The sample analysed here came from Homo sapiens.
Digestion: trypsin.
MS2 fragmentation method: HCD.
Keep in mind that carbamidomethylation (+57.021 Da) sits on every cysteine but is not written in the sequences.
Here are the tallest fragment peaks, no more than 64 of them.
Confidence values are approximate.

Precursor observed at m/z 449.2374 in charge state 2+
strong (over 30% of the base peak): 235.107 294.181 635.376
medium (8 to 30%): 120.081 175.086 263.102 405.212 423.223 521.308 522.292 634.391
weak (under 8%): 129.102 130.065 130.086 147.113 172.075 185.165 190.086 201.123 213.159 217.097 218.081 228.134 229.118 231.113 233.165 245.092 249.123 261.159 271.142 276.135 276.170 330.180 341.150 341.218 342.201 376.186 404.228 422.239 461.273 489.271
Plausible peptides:
1) DFLVQ(+0.98)FK (95%)
2) DFLVQFK selected as M+1 (5%)
Either deamidation, or the instrument picked a heavier isotope.
Modified residues: deamidation on Q5
Mass error: -4.6 ppm
Explained intensity: 81%
From protein: HLA class II histocompatibility antigen, DQ beta 2 chain (HLA-DQB2, P05538)
Residues: 38-44
Precursor neutral mass: 896.460 Da
Order not fixed by the main ion series: D1-F2
Fragment assignments (first sequence):
235.107: a2
635.376: y5
294.181: y2
522.292: y4
120.081: F immonium
263.102: b2
405.212: y3-H2O
423.223: y3
129.102: y1-H2O
147.113: y1
213.159: int(LV)
342.201: int(LVQ(+0.98))
185.165: int(LV-CO)
276.170: y2-H2O
376.186: b3
229.118: int(VQ(+0.98))
130.086: y1-NH3
245.092: b2-H2O
233.165: int(FL-CO)
201.123: int(VQ(+0.98)-CO)
489.271: int(FLVQ(+0.98))
261.159: int(FL)